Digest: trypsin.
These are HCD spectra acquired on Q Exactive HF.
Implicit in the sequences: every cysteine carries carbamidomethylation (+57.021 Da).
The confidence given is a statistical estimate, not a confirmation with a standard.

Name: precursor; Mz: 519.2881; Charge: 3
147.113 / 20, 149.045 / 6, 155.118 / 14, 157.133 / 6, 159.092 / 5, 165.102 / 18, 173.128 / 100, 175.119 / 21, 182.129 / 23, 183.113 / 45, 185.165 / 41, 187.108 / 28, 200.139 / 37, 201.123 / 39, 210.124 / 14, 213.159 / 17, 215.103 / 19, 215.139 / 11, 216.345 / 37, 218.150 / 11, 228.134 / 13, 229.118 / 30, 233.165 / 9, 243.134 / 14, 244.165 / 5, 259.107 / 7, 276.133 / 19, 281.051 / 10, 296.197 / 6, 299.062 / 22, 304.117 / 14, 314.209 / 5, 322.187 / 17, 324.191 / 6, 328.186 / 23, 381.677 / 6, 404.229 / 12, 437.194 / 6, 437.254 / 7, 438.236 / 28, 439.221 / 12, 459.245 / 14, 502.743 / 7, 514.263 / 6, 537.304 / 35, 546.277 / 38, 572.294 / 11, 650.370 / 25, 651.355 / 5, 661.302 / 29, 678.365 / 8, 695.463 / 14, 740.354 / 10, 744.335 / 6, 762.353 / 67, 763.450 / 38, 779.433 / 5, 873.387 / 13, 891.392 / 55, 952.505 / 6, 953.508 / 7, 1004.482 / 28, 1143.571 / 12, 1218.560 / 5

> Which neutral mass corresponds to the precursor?
Computed: 1554.842 Da. Method: (m/z − 1.00728) × 3.

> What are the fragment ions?
  147.113 y1 +K
  218.150 y2 +A
  404.229 y3 +W
  459.245 y7 2+
  1143.571 y9 +PE
  572.294 y9 2+
  678.365 y11 2+ +LV
  201.123 b2 +TV
  314.209 b3 +L
  200.139 y2-H2O
  183.113 b2-H2O
  296.197 b3-H2O
  173.128 a2
  514.263 int RELD
  740.354 int PERELD
  159.092 immonium W

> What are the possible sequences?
{"TVLVPERELDWAK": "99%"}

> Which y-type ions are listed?
y1, y2, y3, y7, y9 and y11.

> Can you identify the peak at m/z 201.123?
For m/z 201.123, the assignment is b2: the first 2 residues (TV), charge 1+.

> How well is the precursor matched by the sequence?
The theoretical m/z is 519.2875, which gives an error of +1.2 ppm.